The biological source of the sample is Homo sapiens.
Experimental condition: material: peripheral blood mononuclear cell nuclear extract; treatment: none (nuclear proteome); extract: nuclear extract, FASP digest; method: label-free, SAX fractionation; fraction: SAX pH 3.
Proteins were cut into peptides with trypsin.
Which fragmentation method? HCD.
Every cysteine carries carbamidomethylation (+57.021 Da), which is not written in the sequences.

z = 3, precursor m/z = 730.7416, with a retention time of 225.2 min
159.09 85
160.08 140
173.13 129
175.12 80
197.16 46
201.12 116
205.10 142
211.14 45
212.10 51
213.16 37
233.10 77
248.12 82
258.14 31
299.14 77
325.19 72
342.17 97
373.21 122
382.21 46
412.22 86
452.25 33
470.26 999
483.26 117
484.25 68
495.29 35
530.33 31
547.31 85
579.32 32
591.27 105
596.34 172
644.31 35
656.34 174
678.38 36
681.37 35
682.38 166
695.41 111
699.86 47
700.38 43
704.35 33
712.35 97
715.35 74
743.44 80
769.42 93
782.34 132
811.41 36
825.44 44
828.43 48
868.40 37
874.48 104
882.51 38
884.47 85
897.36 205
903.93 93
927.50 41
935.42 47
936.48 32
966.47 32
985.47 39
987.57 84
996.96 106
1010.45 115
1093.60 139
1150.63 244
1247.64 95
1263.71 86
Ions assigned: 373.21 -> y(3); 470.26 -> y(4); 656.34 -> y(5); 769.42 -> y(6); 882.51 -> y(7); 1093.60 -> y(9); 547.31 -> y(9)^2; 1150.63 -> y(10); 1263.71 -> y(11); 233.10 -> b(2); 644.31 -> b(6); 715.35 -> b(7); 828.43 -> b(8); 927.50 -> b(9); 258.14 -> y(2)-H2O; 452.25 -> y(4)-H2O; 811.41 -> b(8)-NH3; 205.10 -> a(2); 212.10 -> int. PN; 213.16 -> int. IV; 299.14 -> int. PSN; 325.19 -> int. PNL; 382.21 -> int. LGPN; 412.22 -> int. PSNI; 483.26 -> int. PSNIA; 596.34 -> int. PSNIAI; 159.09 -> W immonium
Suggested sequence: MTPSNIAIVLGPNLLWPPEK
Certainty: 0.99
PTMs: none; Formula: C102H164N24O27S; Backbone bonds with an ion: 12 of 19; Stretches of unproven order: M1-T2, P3-I6, P12-N13, P18-K20